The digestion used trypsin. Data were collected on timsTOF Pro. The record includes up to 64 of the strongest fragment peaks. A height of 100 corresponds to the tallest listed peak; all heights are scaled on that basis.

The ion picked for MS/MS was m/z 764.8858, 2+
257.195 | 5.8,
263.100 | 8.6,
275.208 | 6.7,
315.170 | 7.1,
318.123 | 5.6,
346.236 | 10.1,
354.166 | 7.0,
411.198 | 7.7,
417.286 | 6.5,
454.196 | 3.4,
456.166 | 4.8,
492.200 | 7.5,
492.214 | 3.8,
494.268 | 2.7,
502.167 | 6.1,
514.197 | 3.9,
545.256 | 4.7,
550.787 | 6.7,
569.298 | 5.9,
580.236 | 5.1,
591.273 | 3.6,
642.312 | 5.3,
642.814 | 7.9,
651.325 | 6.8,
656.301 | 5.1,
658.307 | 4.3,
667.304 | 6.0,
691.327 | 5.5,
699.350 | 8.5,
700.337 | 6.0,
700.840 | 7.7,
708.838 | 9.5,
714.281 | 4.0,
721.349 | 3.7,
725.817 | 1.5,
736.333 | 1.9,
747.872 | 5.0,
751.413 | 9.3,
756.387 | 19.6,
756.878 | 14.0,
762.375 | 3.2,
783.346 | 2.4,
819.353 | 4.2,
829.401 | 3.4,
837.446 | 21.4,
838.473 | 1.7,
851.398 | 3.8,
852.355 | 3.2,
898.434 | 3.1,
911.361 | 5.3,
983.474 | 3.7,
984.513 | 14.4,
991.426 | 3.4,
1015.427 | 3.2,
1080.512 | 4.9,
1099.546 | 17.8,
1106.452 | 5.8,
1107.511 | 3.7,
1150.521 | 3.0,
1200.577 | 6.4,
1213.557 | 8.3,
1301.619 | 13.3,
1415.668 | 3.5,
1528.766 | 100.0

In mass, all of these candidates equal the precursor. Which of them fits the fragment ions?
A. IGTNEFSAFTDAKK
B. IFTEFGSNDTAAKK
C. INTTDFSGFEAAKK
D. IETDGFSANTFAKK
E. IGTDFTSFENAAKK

Answer C: INTTDFSGFEAAKK.

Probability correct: 99%
Marked peaks: 257.195: y2-H2O | 275.208: y2 | 417.286: y4 | 545.256: b5 | 642.312: y12-H2O++ | 642.814: y12-NH3++ | 651.325: y12++ | 699.350: y13-H2O++ | 756.387: precursor-NH3++ | 819.353: b8-NH3 | 837.446: y8 | 984.513: y9 | 1099.546: y10 | 1200.577: y11 | 1301.619: y12 | 1415.668: y13 | 1528.766: precursor